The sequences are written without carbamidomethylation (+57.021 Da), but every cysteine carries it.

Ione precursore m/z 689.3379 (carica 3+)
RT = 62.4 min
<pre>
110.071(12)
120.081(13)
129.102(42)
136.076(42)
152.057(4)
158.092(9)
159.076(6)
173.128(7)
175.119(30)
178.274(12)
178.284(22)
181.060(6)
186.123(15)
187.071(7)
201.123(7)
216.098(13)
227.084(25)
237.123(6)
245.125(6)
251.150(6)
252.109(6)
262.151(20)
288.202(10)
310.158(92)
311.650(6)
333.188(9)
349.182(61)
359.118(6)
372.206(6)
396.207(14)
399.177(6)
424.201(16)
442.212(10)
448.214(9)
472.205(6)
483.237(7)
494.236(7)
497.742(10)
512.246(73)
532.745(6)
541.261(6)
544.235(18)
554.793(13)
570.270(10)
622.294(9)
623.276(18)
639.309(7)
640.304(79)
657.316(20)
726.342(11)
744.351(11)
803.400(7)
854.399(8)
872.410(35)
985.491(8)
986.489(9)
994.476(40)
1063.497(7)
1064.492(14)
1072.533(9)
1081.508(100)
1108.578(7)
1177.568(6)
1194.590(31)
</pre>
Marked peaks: 175.119: y1 +R, 262.151: y2 +S, 349.182: y3 +S, 512.246: y4 +Y, 640.304: y5 +Q, 994.476: y6 +K(bio), 497.742: y6^2, 1081.508: y7 +S, 541.261: y7^2, 1194.590: y8 +L, 186.123: b2 +GK, 544.235: b6, 657.316: b7 +L, 744.351: b8 +S, 872.410: b9 +Q, 985.491: b10 +L, 1072.533: b11 +S, 158.092: y1-NH3, 245.125: y2-NH3, 494.236: y4-H2O, 622.294: y5-H2O, 623.276: y5-NH3, 311.650: y5-H2O^2, 1063.497: y7-H2O, 532.745: y7-NH3^2, 1177.568: y8-NH3, 639.309: b7-H2O, 726.342: b8-H2O, 854.399: b9-H2O, 159.076: int. GE-CO, 173.128: int. LS-CO, 187.071: int. GE, 201.123: int. LS, 216.098: int. SQ, 359.118: int. GEGD, 424.201: int. SK(bio)-H2O, 442.212: int. SK(bio), 483.237: int. K(bio)Q, 570.270: int. SK(bio)Q, 136.076: immonium Y, 986.489: b10 M+1
Possible sequences: {"GKGEGDLSQLSK(bio)QYSSR": "90%"}
Mods: biotinylation on K12; Chemical formula: C86H140N26O31S; Precursor error: +1.0 ppm; Cleavages seen: 12 of 16; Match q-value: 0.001; Protein: Spliceosome-associated protein CWC15 homolog (Cwc15, Q9JHS9); Position in protein: 17-33; Observed mass: 2064.992 Da

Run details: Taxonomy: Mus musculus. The proteins underwent trypsin digestion. Instrument and fragmentation method: LTQ Orbitrap, HCD.